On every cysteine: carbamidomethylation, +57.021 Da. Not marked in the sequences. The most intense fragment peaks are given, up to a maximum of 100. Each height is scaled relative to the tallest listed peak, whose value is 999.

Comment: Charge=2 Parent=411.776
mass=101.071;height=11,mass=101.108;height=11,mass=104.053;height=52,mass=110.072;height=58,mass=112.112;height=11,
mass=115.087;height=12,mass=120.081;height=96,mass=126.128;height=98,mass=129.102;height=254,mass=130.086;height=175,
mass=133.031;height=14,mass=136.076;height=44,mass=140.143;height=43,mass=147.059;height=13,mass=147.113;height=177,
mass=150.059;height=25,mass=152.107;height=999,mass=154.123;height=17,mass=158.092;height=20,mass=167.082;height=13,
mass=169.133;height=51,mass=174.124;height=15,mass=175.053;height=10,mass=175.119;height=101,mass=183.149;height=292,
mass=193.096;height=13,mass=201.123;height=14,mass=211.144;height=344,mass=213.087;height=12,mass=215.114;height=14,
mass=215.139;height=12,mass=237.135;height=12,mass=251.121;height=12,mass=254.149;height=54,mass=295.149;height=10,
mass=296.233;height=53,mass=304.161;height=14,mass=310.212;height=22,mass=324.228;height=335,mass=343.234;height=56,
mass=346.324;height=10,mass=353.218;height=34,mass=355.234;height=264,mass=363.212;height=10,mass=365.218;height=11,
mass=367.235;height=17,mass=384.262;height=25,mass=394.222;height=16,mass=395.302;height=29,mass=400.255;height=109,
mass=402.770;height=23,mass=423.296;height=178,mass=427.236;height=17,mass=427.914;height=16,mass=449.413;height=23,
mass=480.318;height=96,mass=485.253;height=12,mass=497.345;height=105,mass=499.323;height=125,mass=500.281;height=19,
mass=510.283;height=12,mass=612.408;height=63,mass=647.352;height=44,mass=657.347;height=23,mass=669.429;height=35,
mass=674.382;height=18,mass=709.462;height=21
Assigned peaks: 147.113 (y1 +K), 343.234 (y3 +VP), 400.255 (y4 +G), 709.462 (y6 +K[Crotonyl]L), 355.234 (y6²⁺), 310.212 (b2 +IK[Crotonyl]), 423.296 (b3 +L), 480.318 (b4 +G), 129.102 (y1-H2O), 130.086 (y1-NH3), 395.302 (a3), 402.770 (precursor-H2O²⁺), 254.149 (internal GVP), 367.235 (internal K[Crotonyl]LG), 101.108 (immonium K)
Candidates:
1. IK[Crotonyl]LGVPK - 0.90
PTMs: crotonylation on K2
Elemental formula: C40H71N9O9
Monoisotopic mass: 821.5375 Da
Explained intensity: 30%
Bond coverage: 5 of 6
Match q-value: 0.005
Source protein: Penicillin-binding protein 1B (mrcB, P02919)
Order not fixed by the main ion series: V5-P6

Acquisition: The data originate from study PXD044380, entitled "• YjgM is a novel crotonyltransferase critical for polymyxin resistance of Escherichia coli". The sample was taken from Escherichia coli. The sample: material: whole-cell protein; genotype: wild type; extract: crotonyl-lysine peptide enrichment. Cleavage enzyme: trypsin. These are HCD spectra acquired on Q Exactive.